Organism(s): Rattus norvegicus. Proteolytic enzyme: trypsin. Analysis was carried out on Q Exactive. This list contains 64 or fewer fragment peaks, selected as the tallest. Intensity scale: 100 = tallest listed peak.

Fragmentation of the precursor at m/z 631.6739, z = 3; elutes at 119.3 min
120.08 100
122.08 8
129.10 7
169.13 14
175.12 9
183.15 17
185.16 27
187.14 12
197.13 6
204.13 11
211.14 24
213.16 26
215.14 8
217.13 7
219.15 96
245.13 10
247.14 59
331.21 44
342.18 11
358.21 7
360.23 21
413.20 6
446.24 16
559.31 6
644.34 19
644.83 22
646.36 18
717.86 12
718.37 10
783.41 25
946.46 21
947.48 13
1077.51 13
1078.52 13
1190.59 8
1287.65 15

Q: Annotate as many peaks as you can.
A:
120.08  imm F
175.12  y(1)
183.15  int(PL-CO)
185.16  int(VL-CO)
211.14  int(PL)
213.16  int(VL)
217.13  int(FP-CO)
219.15  a(2)
245.13  int(FP)
247.14  b(2)
331.21  y(3)
342.18  int(PLM)
358.21  int(FPL)
360.23  b(3)
446.24  y(4)
559.31  y(5)
644.34  y(11)++
644.83  y(11)++ isotope
646.36  y(6)
717.86  y(12)++
783.41  y(7)
946.46  y(8)
1077.51  y(9)
1078.52  y(9) isotope
1190.59  y(10)
1287.65  y(11)

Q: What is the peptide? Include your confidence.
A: FVLVFPLMYHSLN[+0.9840]GVR, probability 0.99

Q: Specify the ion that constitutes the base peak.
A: At m/z 120.08 the ion is imm F, which denotes the immonium ion of phenylalanine.